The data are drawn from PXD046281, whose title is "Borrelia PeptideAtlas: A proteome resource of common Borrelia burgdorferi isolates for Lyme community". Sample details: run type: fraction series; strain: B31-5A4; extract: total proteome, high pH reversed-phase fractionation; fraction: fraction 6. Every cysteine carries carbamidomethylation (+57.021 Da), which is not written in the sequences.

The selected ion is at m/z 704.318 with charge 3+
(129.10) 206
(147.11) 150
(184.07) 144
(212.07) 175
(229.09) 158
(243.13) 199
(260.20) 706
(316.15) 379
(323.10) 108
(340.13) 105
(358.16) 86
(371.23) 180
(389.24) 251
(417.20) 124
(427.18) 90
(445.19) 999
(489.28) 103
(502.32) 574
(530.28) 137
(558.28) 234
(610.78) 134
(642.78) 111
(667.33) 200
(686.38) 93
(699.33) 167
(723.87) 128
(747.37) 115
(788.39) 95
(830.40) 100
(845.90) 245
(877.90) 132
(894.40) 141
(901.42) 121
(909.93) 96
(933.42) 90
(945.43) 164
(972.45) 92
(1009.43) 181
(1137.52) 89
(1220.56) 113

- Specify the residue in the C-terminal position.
  That is lysine (K).

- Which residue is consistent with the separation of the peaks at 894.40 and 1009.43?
  The difference is 115.03, which corresponds to aspartate (D), residue mass 115.03.

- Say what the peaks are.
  {"y1-18": 129.10, "y1": 147.11, "b2-17": 212.07, "b2": 229.09, "b3-17": 340.13, "internal DEI": 358.16, "y4": 489.28, "y10-64(2+)": 610.78, "y10(2+)": 642.78, "y11-64(2+)": 667.33, "y11(2+)": 699.33, "y6": 747.37, "y7-64": 830.40, "y14-64(2+)": 845.90, "y14(2+)": 877.90, "y7": 894.40, "y15-17(2+)": 933.42, "y8-64": 945.43, "y8": 1009.43, "y9": 1137.52, "y10-64": 1220.56}

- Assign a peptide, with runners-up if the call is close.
  NNQDEILM(ox)KDM(ox)EEARDK (confident)

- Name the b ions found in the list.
  b2.

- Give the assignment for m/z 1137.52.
  The annotation at m/z 1137.52 is y9, which stands for the last 9 residues (KDMEEARDK), charge 1+.